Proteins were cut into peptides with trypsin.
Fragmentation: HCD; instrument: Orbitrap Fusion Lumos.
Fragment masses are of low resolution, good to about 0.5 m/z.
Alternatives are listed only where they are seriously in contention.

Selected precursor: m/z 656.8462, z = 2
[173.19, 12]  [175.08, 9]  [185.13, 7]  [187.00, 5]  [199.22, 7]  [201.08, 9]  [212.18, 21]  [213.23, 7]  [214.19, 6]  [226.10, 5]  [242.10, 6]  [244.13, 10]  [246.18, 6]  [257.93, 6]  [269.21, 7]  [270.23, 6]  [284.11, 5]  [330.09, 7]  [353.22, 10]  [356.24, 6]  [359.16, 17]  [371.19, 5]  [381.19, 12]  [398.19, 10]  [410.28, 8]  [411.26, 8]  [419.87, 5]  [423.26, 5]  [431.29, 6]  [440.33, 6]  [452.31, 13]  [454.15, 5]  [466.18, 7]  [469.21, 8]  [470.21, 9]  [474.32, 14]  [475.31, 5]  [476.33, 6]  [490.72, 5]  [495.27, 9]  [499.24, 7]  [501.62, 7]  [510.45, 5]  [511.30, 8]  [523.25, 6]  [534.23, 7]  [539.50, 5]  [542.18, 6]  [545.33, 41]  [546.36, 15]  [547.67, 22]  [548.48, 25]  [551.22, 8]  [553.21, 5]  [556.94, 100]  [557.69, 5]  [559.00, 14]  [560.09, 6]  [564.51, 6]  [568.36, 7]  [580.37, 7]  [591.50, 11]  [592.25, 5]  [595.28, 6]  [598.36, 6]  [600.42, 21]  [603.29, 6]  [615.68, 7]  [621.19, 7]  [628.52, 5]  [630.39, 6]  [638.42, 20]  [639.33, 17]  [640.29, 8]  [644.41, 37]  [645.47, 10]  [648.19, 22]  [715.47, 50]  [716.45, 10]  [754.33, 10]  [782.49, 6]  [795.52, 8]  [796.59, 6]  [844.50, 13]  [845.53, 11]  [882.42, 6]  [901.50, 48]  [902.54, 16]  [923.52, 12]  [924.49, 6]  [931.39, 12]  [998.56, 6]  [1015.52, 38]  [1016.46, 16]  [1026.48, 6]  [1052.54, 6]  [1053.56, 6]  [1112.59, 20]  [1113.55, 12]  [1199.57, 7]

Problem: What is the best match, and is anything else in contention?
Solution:
#1 LSPNGEAVADIAR | very high, 99%

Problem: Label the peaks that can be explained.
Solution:
y11++	556.94
y7+	715.47
y9+	901.50
y5+	545.33
y10+	1015.52
y6+	644.41
prec-H2O++	648.19
y12++	600.42
y11+	1112.59
y3+	359.16
y10+ M+1	1016.46
y9+ M+1	902.54
y5+ M+1	546.36
y4+	474.32
y8+	844.50
b5-NH3+	452.31
y11+ M+1	1113.55
a2+	173.19
y12-H2O++	591.50
y7+ M+1	716.45
y6+ M+1	645.47
y1+	175.08
b2+	201.08
b5+	469.21
b6-H2O+	580.37
y12+	1199.57
y2+	246.18
y10-NH3+	998.56
b6+	598.36
y4+ M+1	475.31

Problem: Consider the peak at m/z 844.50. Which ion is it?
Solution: The ion y8+ gives the peak at m/z 844.50; it corresponds to the last 8 residues (EAVADIAR), charge 1+.

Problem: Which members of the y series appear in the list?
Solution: y1, y2, y3, y4, y5, y6, y7, y8, y9, y10, y11 and y12.

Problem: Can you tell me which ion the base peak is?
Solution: The ion y11++ gives the peak at m/z 556.94; it corresponds to the last 11 residues (PNGEAVADIAR), charge 2+.

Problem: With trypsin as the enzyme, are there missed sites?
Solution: None were missed.